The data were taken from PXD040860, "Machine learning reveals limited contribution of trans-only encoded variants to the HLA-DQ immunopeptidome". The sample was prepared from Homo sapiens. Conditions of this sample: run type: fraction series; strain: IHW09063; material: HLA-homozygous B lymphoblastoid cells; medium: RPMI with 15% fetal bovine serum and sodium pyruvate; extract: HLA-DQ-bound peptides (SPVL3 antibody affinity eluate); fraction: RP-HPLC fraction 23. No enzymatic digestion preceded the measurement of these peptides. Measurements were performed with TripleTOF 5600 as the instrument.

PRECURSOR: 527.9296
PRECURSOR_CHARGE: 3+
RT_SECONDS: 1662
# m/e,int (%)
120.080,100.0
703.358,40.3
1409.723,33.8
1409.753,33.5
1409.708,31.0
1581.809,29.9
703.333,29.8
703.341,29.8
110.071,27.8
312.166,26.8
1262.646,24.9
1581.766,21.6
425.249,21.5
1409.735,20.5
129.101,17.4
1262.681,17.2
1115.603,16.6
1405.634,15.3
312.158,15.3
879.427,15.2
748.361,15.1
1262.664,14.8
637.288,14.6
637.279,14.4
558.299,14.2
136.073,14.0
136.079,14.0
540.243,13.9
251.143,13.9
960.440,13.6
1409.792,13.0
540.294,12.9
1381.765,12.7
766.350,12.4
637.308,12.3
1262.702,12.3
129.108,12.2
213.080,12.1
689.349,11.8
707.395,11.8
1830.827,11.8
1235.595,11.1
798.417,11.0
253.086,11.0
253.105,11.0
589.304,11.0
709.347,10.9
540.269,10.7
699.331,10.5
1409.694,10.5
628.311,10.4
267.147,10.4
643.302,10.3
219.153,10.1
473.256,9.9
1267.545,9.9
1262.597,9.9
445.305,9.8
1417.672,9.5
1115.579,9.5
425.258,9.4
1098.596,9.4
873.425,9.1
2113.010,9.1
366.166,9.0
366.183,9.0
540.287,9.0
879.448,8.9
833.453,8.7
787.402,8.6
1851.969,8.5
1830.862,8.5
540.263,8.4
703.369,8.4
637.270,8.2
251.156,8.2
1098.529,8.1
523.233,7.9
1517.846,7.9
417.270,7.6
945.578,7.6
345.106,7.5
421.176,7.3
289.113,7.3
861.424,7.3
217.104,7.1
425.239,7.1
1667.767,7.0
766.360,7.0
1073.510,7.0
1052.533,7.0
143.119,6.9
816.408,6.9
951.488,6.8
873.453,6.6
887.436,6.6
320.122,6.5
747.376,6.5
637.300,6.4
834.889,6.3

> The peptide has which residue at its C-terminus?
G, glycine.

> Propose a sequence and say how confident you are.
GDFFNKGIYDIHVG [near certain]

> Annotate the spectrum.
y(3)+ at 312.166 | y(4)+ at 425.249 | y(5)+ at 540.269 | y(6)+ at 703.341 | y(7)+ at 816.408 | y(8)+ at 873.453 | y(10)+ at 1115.579 | y(10)++ at 558.299 | y(11)+ at 1262.646 | y(12)+ at 1409.723 | b(3)+ at 320.122 | b(7)+ at 766.350 | b(8)+ at 879.427 | y(7)-H2O+ at 798.417 | y(10)-NH3+ at 1098.529 | b(8)-H2O+ at 861.424 | precursor+ at 1581.766 | Imm-H at 110.071 | Imm-F at 120.080 | Imm-Y at 136.073

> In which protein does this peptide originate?
H(+)/Cl(-) exchange transporter 6 (CLCN6, P51797), residues 568 to 581.